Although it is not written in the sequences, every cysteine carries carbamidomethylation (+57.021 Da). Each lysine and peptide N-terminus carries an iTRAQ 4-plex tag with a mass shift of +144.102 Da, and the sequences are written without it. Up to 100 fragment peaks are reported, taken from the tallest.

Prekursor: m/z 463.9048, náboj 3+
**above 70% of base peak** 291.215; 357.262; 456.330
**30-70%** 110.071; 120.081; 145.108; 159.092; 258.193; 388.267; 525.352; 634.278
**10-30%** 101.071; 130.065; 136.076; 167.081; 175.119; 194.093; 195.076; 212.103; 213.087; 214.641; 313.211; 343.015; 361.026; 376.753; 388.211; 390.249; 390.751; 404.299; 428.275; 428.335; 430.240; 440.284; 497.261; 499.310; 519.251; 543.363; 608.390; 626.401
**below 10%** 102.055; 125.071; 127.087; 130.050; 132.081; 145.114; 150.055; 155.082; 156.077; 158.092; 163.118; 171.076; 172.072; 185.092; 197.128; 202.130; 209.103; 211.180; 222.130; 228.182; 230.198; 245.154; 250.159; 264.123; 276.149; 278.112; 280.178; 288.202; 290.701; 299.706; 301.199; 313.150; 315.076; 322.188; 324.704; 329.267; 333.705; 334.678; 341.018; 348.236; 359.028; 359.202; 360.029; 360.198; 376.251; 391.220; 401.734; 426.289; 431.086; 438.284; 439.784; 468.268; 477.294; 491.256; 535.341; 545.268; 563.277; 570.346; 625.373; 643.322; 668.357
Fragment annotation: {"291.215": "y1", "428.275": "y2", "214.641": "y2²⁺", "499.310": "y3", "250.159": "y3²⁺", "570.346": "y4", "202.130": "b1", "388.211": "b2", "519.251": "b3", "634.278": "b4", "491.256": "a3", "110.071": "immonium H", "159.092": "immonium W", "145.108": "whole tag"}
Possible peptides: {"GWMDWAAHK": "99%"}
Precursor mass error: +1.6 ppm; Explained intensity: 22%; Bond coverage: 8 of 8; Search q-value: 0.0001; Neutral mass: 1388.693 Da

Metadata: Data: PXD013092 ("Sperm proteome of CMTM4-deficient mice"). organism=Mus musculus. The enzyme used for digestion was trypsin. Mass spectrometer used: Q Exactive.